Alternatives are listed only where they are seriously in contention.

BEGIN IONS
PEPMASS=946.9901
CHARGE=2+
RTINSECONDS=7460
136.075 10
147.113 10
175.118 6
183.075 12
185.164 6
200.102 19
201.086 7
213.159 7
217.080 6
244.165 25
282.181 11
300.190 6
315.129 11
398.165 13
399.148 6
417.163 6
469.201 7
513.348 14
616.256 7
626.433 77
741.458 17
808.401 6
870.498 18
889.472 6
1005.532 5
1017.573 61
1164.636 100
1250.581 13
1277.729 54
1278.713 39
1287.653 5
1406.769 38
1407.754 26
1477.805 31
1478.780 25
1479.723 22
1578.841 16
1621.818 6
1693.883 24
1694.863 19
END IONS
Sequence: AQDTAELFFEDIRLPK - 0.99
Mods: none
Elemental formula: C86H133N21O27
Precursor mass error: -1.2 ppm
Matched intensity: 73%
Bond coverage: 13 of 15
Precursor neutral mass: 1891.966 Da
Order taken from the database: A1-Q2, R13-L14
Marked peaks: 147.11 -> y1, 183.08 -> b2-NH3, 200.10 -> b2, 201.09 -> AE internal, 217.08 -> DT internal, 244.17 -> y2, 315.13 -> b3, 398.17 -> b4-H2O, 399.15 -> b4-NH3, 417.16 -> DTAE internal, 469.20 -> b5-H2O, 513.35 -> y4, 616.26 -> b6, 626.43 -> y5, 741.46 -> y6, 870.50 -> y7, 1017.57 -> y8, 1164.64 -> y9, 1277.73 -> y10, 1406.77 -> y11, 1477.81 -> y12, 1578.84 -> y13, 1693.88 -> y14

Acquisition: This one is from Mytilus edulis. The sample: material: digestive gland mitochondria; extract: phosphoprotein enrichment; treatment: hypoxia-reoxygenation (10 min anoxia, 15 min reoxygenation). Cleavage enzyme: trypsin. Acquisition instrument: Q Exactive.